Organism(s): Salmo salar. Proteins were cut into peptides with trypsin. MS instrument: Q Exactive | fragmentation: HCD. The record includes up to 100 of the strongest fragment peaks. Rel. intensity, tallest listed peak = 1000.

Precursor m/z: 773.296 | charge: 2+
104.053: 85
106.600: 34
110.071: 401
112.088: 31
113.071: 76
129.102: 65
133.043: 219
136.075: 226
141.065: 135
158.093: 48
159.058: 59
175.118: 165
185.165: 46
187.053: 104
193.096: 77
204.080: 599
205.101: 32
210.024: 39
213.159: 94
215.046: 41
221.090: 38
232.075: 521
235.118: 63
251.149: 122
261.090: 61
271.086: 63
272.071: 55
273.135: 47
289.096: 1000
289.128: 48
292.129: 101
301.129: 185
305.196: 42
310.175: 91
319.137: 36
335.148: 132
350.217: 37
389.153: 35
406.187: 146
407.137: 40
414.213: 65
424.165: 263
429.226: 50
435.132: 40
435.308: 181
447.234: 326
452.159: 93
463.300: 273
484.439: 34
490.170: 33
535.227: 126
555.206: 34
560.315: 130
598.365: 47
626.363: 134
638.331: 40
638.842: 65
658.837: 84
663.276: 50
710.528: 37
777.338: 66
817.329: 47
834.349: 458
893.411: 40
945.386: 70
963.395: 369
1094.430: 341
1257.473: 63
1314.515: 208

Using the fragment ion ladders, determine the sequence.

A neutral mass of 1544.577 Da follows from the precursor at m/z 773.296 with charge 2+.

Reading the y ions from the C-terminus, with water plus a proton (19.018) as the start:
y1 175.118: +156.100 = R
y2 335.148: +160.030 = C(+57.02)
y3 406.187: +71.039 = A
y4 535.227: +129.040 = E
y(n) 834.349: +299.122 = a gap of unknown composition
y(n) 963.395: +129.046 = E
y(n) 1094.430: +131.035 = M
y(n) 1314.515: +220.085 = maybe G + Y; order not shown
Going from the last y ion to the whole peptide (MH+): 231.07 = maybe A + C(+57.02); order not shown

The b series goes from the N-terminus, and its starting value is a proton (1.007):
b2 232.075: +231.068 = maybe A + C(+57.02); order not shown
b3 289.096: +57.021 = G
b4 452.159: +163.063 = Y

Sequence with mass gaps: [231.068]GYME[299.122]EAC[+57.0215]R.

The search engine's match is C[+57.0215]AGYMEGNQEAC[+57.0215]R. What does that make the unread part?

C[+57.0215]A weighs 231.068, for the gap of 231.068.
GNQ weighs 299.123, for the gap of 299.122.
The whole peptide comes to 1544.581 Da, against 1544.577 measured.

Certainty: near certain, 99%
Annotated peaks:
104.053 immonium M
112.088 immonium R-NH3
133.043 a(1)
136.075 immonium Y
158.093 y(1)-NH3
175.118 y(1)
193.096 GY-CO internal
204.080 a(2)
221.090 GY internal
232.075 b(2)
261.090 ME internal
271.086 b(3)-H2O
289.096 b(3)
292.129 AGY internal
335.148 y(2)
406.187 y(3)
424.165 a(4)
452.159 b(4)
535.227 y(4)
817.329 y(7)-NH3
834.349 y(7)
945.386 y(8)-H2O
963.395 y(8)
1094.430 y(9)
1314.515 y(11)